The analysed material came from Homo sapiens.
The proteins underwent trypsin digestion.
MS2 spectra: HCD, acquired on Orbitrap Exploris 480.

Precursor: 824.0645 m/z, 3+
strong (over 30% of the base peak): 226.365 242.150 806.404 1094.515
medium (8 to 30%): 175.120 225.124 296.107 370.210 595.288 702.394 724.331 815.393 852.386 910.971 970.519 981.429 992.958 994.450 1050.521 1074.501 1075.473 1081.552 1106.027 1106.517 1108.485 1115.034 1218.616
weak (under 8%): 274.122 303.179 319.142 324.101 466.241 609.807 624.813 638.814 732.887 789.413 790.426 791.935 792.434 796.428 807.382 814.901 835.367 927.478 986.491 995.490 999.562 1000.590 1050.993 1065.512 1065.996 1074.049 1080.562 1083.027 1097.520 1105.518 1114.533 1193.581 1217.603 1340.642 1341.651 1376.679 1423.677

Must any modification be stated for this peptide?
Yes. Modification(s): deamidation on N6 and oxidation on M9.

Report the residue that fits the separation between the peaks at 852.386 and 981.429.
The distance between the peaks is 129.043, which fits the residue mass of glutamate (E), 129.043.

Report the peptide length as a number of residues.
Number of residues: 19.

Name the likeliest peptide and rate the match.
LQQLFN[Deamidated]HTM[Oxidation]FVLEQEEYQR
Confidence: 90%

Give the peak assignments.
y1 at 175.12 | b2-17 at 225.12 | b2 at 242.15 | y2 at 303.18 | b3 at 370.21 | y3 at 466.24 | y4 at 595.29 | y5 at 724.33 | y6-17 at 835.37 | y6 at 852.39 | y7 at 981.43 | y15(2+) at 994.45 | y16(2+) at 1050.99 | y17-64(2+) at 1083.03 | y8 at 1094.52 | y17-18(2+) at 1106.03 | y17-17(2+) at 1106.52 | y17(2+) at 1115.03 | y9 at 1193.58 | y10 at 1340.64 | y10 M+1 at 1341.65 | b11 at 1376.68